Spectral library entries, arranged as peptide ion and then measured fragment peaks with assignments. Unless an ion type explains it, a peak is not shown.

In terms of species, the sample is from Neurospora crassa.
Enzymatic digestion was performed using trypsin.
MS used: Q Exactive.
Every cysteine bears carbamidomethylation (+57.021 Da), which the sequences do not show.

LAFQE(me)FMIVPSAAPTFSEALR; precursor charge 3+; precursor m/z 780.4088
BEGIN PEAKS
101.072 4 imm(Q)
104.054 7 imm(M)
120.081 30 imm(F)
157.098 10 int PS-CO
157.134 6 a(2)
158.091 2 y(1)-NH3
167.082 26 int PS-H2O
169.134 2 int VP-CO
171.113 10 int PT-CO
175.119 18 y(1)
181.098 5 int PT-H2O
185.093 15 int PS
185.129 6 b(2)
197.129 2 int VP
199.108 7 int PT
217.136 4 int MI-CO
219.113 3 int AF
238.119 37 int PSA-H2O
245.132 5 int MI
256.130 38 int PSA
263.139 2 int E(me)F-CO
272.125 4 int QE(me)
276.135 9 int FQ
279.117 5 int FM
288.119 3 int SEA
288.204 2 y(2)
291.135 6 int E(me)F
327.167 19 int PSAA
332.199 3 b(3)
347.174 7 int AFQ
359.241 10 y(3)
392.202 3 int FMI
404.166 2 int E(me)FM-H2O
419.193 10 int FQE(me)
422.175 7 int E(me)FM
460.257 4 b(4)
460.747 11 y(8)++
488.288 3 y(4)
490.233 6 int AFQE(me)
535.261 4 int E(me)FMI
558.294 4 y(5)-NH3
575.318 14 y(5)
586.289 3 b(5)-NH3
603.321 7 b(5)
623.827 2 y(12)++
633.286 3 int PTFSEA
705.363 5 y(6)-NH3
722.385 21 y(6)
750.384 9 b(6)
805.423 4 y(7)-H2O
823.432 20 y(7)
853.434 3 a(7)
881.425 12 b(7)
902.477 9 y(8)-H2O
903.466 6 y(8)-NH3
920.486 100 y(8)
991.523 18 y(9)
994.507 7 b(8)
1062.560 11 y(10)
1149.593 13 y(11)
1228.635 6 y(12)-H2O
1246.646 35 y(12)
END PEAKS
Estimated confidence: fairly high

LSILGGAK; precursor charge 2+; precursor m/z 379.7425
BEGIN PEAKS
129.103 46 y(1)-H2O
130.087 22 y(1)-NH3
147.113 38 y(1)
173.129 57 a(2)
183.113 12 b(2)-H2O
186.088 3 int GGA
200.140 10 y(2)-H2O
201.124 84 b(2)
218.151 22 y(2)
228.134 18 int LGG
275.172 26 y(3)
296.197 6 b(3)-H2O
299.172 14 int LGGA
315.169 3 y(4)-NH3
332.193 100 y(4)
445.278 81 y(5)
558.361 45 y(6)
645.396 68 y(7)
END PEAKS
Estimated confidence: high